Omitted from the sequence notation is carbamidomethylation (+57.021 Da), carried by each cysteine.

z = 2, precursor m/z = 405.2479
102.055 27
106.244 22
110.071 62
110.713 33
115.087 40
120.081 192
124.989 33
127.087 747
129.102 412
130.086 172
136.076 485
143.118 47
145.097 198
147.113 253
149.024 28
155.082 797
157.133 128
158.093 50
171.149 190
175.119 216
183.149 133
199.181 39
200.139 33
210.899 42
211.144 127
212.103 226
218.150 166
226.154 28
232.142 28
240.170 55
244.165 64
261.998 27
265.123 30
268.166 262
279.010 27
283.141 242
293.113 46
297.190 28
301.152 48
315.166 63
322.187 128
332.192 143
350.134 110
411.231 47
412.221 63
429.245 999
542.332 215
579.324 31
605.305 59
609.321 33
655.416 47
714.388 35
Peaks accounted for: y1 +K 147.113, y2 +A 218.150, y3 +N 332.192, y4 +P 429.245, y5 +I 542.332, y6 +L 655.416, b2 +GP 155.082, b3 +L 268.166, y1-H2O 129.102, y1-NH3 130.086, y2-H2O 200.139, y3-NH3 315.166, y4-NH3 412.221, a2 127.087, a3 240.170, int(PL-CO) 183.149, int(PL) 211.144, int(PN) 212.103, int(PNA) 283.141
Shortlist:
1. GPLIPNAK: secure, 99%
PTMs: none
Elemental formula: C37H64N10O10
Monoisotopic mass: 808.4807 Da
Precursor error: +0.7 ppm
Explained intensity: 66%
Protein match: peptidylprolyl isomerase (PTTT1_LOCUS36602, A0A8J9X4R7)
Precursor neutral mass: 808.481 Da

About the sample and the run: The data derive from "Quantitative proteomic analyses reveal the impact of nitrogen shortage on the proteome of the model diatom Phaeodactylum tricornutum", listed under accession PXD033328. The sample derives from Phaeodactylum tricornutum. Recorded for this sample: strain: Pt1 CCMP2561; material: cells; time: 7 days. Protease for the digest: trypsin. Spectra were recorded on Q Exactive HF using HCD fragmentation.